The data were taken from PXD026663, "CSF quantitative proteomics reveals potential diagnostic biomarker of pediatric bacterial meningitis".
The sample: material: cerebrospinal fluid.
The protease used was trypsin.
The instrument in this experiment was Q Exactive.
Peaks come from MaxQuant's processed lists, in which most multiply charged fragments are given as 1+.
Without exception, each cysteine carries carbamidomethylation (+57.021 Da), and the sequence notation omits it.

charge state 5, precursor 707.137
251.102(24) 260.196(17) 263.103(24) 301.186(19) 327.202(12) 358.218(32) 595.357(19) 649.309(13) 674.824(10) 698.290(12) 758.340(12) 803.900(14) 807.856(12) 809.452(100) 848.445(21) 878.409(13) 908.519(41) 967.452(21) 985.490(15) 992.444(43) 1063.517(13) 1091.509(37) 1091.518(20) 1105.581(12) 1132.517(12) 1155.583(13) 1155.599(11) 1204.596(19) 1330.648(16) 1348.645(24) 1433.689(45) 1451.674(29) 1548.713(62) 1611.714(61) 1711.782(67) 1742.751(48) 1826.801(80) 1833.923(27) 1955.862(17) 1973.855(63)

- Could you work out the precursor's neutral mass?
  3530.649 Da, found by subtracting 1.00728 from the m/z and multiplying the difference by 5.

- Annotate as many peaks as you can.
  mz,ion
260.196,y2 +IK
848.445,y7
985.490,y8 +H
1155.599,y10 +GL
1433.689,y12 +YD
1548.713,y13 +D
1711.782,y14 +Y
1826.801,y15 +D
1973.855,y16 +F
878.409,b8
992.444,b9 +N
1091.509,b10 +V
1204.596,b11 +I
1348.645,b13 +SG
674.824,b13 2+
1955.862,y16-H2O
1330.648,b13-H2O
1063.517,a10
263.103,internal FD
327.202,internal NVI

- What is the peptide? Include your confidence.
  YASERN[Deamidated]GVNVISGPIFDYDYDGLHDTEDKIK
Match probability: 85%

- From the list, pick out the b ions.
  b8, b9, b10, b11 and b13.